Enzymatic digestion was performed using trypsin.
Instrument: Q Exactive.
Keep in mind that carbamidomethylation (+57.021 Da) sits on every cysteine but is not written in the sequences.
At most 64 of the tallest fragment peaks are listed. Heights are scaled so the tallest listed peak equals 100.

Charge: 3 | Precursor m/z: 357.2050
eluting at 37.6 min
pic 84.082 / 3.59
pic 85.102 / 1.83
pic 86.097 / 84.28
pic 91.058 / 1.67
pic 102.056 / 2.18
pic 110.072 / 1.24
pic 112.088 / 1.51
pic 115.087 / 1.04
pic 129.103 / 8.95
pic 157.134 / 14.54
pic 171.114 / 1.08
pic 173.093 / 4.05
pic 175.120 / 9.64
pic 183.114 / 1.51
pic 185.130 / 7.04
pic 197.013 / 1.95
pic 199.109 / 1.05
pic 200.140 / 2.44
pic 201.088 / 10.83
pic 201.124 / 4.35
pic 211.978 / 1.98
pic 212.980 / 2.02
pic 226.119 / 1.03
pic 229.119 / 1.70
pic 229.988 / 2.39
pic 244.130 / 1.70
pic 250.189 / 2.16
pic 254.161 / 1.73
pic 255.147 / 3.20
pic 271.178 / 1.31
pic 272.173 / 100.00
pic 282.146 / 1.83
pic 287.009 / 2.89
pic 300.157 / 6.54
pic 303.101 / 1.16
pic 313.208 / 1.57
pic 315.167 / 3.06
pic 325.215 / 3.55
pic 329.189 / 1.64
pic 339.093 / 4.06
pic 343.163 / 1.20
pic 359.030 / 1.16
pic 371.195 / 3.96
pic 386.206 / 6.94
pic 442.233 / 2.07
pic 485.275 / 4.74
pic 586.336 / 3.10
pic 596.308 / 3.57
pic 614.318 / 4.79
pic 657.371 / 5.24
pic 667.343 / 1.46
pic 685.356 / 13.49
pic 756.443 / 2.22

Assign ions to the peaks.
175.120 = y1; 272.173 = y2; 586.336 = y5; 657.371 = y6; 329.189 = y6 2+; 756.443 = y7; 185.130 = b2; 254.161 = y2-H2O; 255.147 = y2-NH3; 157.134 = a2; 171.114 = int VA; 173.093 = int AE-CO; 200.140 = int AK; 201.088 = int AE; 201.124 = int EV-CO; 229.119 = int EV; 244.130 = int KD; 271.178 = int AAK; 282.146 = int AEV-H2O; 300.157 = int AEV; 315.167 = int AKD; 371.195 = int AEVA; 386.206 = int AAKD; 84.082 = Imm-K-NH3; 86.097 = Imm-L/I; 102.056 = Imm-E; 112.088 = Imm-R-NH3

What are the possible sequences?
LAEVAAKDPR - confident